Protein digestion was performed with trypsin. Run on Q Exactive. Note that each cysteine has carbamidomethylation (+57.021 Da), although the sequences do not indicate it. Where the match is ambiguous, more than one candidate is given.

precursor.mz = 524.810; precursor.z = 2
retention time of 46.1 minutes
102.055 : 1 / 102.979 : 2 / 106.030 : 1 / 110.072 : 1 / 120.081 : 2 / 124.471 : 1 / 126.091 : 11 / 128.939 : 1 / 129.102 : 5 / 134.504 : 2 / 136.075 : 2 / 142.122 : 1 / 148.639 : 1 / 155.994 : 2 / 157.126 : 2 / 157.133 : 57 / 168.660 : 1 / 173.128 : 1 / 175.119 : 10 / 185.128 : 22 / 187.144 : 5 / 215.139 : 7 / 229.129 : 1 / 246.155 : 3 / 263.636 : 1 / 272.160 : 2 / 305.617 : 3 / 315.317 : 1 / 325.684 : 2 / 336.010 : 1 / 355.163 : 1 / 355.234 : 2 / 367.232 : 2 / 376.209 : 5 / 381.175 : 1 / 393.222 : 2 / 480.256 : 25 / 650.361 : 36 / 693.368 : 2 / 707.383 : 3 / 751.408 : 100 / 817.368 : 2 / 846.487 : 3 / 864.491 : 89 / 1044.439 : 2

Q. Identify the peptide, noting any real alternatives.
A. AIITK(+42.01)SFAR
Reliability: near certain, 99%

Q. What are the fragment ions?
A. 175.119: y(1), 246.155: y(2), 393.222: y(3), 480.256: y(4), 650.361: y(5), 325.684: y(5)(2+), 751.408: y(6), 376.209: y(6)(2+), 864.491: y(7), 185.128: b(2), 229.129: y(2)-17, 846.487: y(7)-18, 157.133: a(2), 187.144: int. IT-28, 215.139: int. IT, 272.160: int. TK(+42.01), 120.081: F immonium, 126.091: K(ac)-17 immonium

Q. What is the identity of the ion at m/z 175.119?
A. The signal at m/z 175.119 corresponds to y(1), namely the last residue (R), charge 1+.